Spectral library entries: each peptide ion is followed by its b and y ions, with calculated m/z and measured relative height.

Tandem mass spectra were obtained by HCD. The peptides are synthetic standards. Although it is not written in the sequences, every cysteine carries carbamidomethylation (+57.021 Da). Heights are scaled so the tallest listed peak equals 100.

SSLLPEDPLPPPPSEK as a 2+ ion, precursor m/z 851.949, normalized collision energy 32
147.113, 1 [y1+];
175.071, 3 [b2+];
288.155, 41 [b3+];
401.239, 6 [b4+];
460.240, 4 [y4+];
557.293, 19 [y5+];
651.832, 17 [y12++];
654.346, 22 [y6+];
708.374, 5 [y13++];
751.398, 100 [y7+];
864.483, 3 [y8+];
952.499, 1 [b9+];
961.535, 25 [y9+];
1076.562, 9 [y10+];
1205.605, 4 [y11+];
1302.658, 61 [y12+];
1415.742, 2 [y13+]

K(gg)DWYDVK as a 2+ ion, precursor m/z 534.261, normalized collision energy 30
147.113, 46 [y1+];
246.181, 100 [y2+];
358.172, 14 [b2+];
361.208, 18 [y3+];
524.271, 16 [y4+];
544.251, 13 [b3+];
707.315, 5 [b4+];
710.351, 43 [y5+];
822.342, 33 [b5+];
825.378, 37 [y6+];
921.410, 10 [b6+]

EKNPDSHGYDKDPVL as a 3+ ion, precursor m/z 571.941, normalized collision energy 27
132.102, 24 [y1+];
231.170, 7 [y2+];
258.145, 12 [b2+];
328.223, 29 [y3+];
372.188, 29 [b3+];
404.683, 8 [b7++];
433.194, 3 [b8++];
443.250, 4 [y4+];
514.725, 1 [b9++];
565.777, 60 [y10++];
571.345, 14 [y5+];
584.267, 20 [b5+];
623.291, 6 [y11++];
636.286, 4 [b11++];
671.299, 2 [b6+];
671.817, 92 [y12++];
686.372, 7 [y6+];
693.800, 19 [b12++];
728.839, 100 [y13++];
742.326, 6 [b13++];
791.860, 13 [b14++];
849.435, 6 [y7+];
906.457, 21 [y8+];
1043.516, 3 [y9+]

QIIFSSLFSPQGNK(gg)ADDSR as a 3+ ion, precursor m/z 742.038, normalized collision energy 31
175.119, 5 [y1+];
242.150, 28 [b2+];
262.151, 37 [y2+];
355.234, 10 [b3+];
377.178, 9 [y3+];
403.194, 2 [y6++];
460.215, 2 [y7++];
488.726, 3 [y8++];
492.205, 8 [y4+];
502.302, 3 [b4+];
552.755, 4 [y9++];
563.242, 17 [y5+];
601.281, 100 [y10++];
644.797, 38 [y11++];
676.366, 2 [b6+];
718.332, 17 [y12++];
774.874, 6 [y13++];
789.451, 2 [b7+];
805.380, 9 [y6+];
818.390, 14 [y14++];
861.906, 14 [y15++];
935.440, 13 [y16++];
976.444, 25 [y8+];
991.982, 9 [y17++];
1104.503, 5 [y9+];
1201.556, 41 [y10+];
1288.588, 18 [y11+];
1435.656, 8 [y12+]

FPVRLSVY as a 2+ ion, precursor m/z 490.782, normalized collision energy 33
182.081, 77 [y1+];
245.128, 12 [b2+];
281.150, 8 [y2+];
350.711, 10 [b6++];
417.248, 31 [y7++];
500.298, 7 [b4+];
613.382, 4 [b5+];
637.367, 22 [y5+];
700.414, 44 [b6+];
736.435, 72 [y6+];
799.482, 28 [b7+];
833.488, 100 [y7+]